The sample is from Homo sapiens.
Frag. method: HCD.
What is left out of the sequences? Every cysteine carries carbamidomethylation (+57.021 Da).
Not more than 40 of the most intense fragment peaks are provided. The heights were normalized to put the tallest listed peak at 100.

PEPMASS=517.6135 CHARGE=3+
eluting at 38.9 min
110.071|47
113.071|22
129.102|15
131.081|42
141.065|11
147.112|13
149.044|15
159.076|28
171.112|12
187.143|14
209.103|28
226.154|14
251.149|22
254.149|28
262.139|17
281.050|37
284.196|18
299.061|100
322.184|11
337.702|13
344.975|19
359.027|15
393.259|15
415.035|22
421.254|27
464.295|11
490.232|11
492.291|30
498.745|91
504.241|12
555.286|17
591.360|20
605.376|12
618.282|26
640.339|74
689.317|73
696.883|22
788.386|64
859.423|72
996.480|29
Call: GTIGLIHAVANNQDK, probability 99%
Share of listed intensity explained: 70%
Bond coverage: 11 of 14
Neutral mass: 1549.819 Da
Order not shown by the fragments: G1-T2, G4-L5, N12-Q13
Matched peaks:
110.071|47 (H immonium)
113.071|22 (unknown)
129.102|15 (y(1)-H2O)
131.081|42 (a(2))
141.065|11 (b(2)-H2O)
147.112|13 (y(1))
149.044|15 (unknown)
159.076|28 (b(2))
171.112|12 (internal-IG)
187.143|14 (unknown)
209.103|28 (internal-HA)
226.154|14 (unknown)
251.149|22 (internal-IH)
254.149|28 (b(3)-H2O)
262.139|17 (y(2))
281.050|37 (unknown)
284.196|18 (internal-IGL)
299.061|100 (unknown)
322.184|11 (internal-IHA)
337.702|13 (b(7)-H2O++)
344.975|19 (unknown)
359.027|15 (unknown)
393.259|15 (unknown)
415.035|22 (unknown)
421.254|27 (internal-GLIH)
464.295|11 (unknown)
490.232|11 (y(9)-NH3++)
492.291|30 (unknown)
498.745|91 (y(9)++)
504.241|12 (y(4))
555.286|17 (y(10)++)
591.360|20 (unknown)
605.376|12 (unknown)
618.282|26 (y(5))
640.339|74 (y(12)++)
689.317|73 (y(6))
696.883|22 (y(13)++)
788.386|64 (y(7))
859.423|72 (y(8))
996.480|29 (y(9))